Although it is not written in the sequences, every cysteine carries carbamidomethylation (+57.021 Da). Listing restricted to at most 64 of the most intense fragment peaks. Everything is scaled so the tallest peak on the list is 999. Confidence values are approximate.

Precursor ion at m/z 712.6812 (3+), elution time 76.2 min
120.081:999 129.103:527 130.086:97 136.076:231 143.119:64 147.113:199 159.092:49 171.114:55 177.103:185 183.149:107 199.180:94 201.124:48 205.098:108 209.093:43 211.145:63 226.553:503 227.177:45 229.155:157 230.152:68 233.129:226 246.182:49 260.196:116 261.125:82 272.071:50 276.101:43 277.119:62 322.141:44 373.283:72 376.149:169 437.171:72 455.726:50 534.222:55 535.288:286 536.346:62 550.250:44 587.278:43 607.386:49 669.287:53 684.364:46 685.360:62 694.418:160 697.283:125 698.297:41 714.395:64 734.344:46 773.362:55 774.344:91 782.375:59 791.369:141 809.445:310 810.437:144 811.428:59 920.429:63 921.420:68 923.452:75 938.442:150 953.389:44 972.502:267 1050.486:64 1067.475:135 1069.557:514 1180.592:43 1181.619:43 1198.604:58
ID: TKEGNGFGFEPYDSAYLLK (almost certain)
Modified residues: none
Molecular formula: C99H142N22O31
Theoretical neutral mass: 2135.0211 Da
Bond coverage: 14 of 18
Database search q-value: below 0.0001
Precursor neutral mass: 2135.022 Da
Order not fixed by the main ion series: T1-K2, E3-G6
Peak identities: 120.081 imm. F; 129.103 y1-H2O; 1069.557 y9; 809.445 y7; 535.288 y9²⁺; 972.502 y8; 136.076 imm. Y; 233.129 int(PY-CO); 147.113 y1; 177.103 int(GF-CO); 376.149 int(PYD); 694.418 y6; 938.442 b9; 791.369 b8; 1067.475 b10; 697.283 int(PYDSAY); 260.196 y2; 205.098 int(GF); 130.086 y1-NH3; 199.180 int(LL-CO); 774.344 b8-NH3; 261.125 int(PY); 373.283 y3; 437.171 int(YDSA); 921.420 b9-NH3; 230.152 b2; 920.429 b9-H2O; 277.119 int(FE); 536.346 y4; 1198.604 y10; 534.222 int(PYDSA); 773.362 b8-H2O; 607.386 y5; 734.344 b7; 227.177 int(LL); 322.141 int(SAY); 1180.592 y10-H2O; 587.278 b6

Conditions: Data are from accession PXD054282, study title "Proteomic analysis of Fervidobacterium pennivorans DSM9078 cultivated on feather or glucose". The material is from Fervidobacterium pennivorans DSM 9078. Conditions of this sample: strain: DSM 9078; genome: CP003260. The digesting enzyme was trypsin. The mass spectrometer used for acquisition was Orbitrap Exploris 480.